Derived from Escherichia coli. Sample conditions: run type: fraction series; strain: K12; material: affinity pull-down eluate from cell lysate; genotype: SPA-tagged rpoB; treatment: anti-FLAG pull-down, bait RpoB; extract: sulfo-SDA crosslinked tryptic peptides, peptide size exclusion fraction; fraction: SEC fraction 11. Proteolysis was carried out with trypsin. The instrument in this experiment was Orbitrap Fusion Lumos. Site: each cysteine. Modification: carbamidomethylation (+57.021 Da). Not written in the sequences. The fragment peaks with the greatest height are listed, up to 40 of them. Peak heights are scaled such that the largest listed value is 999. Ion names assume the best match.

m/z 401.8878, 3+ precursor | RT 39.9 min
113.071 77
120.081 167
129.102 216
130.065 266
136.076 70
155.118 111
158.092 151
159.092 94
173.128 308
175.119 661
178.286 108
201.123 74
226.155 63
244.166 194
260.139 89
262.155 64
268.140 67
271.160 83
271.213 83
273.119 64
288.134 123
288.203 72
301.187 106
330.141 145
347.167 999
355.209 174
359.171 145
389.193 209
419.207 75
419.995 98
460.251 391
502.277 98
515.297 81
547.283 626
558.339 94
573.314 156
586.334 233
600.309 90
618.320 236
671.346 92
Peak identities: 175.119 y1 +R, 347.167 y3 +GD, 460.251 y4 +L, 547.283 y5 +S, 618.320 y6 +A, 515.297 b4, 586.334 b5 +A, 158.092 y1-17, 273.119 y2-17, 330.141 y3-17, 600.309 y6-18, 671.346 y7-18, 558.339 a5, 173.128 int. VT-28, 201.123 int. VT, 260.139 int. TW-28, 288.134 int. TW, 359.171 int. TWA, 159.092 Imm-W
Proposed peptides: {"KVTWAASLGDR": "99%"}
Elemental formula: C53H86N16O16
Calculated monoisotopic mass: 1202.6408 Da
Error: +0.7 ppm
Cleavages seen: 6 of 10
From protein: Transcription elongation factor GreB (greB, P64274)
Protein positions: 32-42
Taxon: Escherichia coli
Stretches of unproven order: K1-W4, G9-D10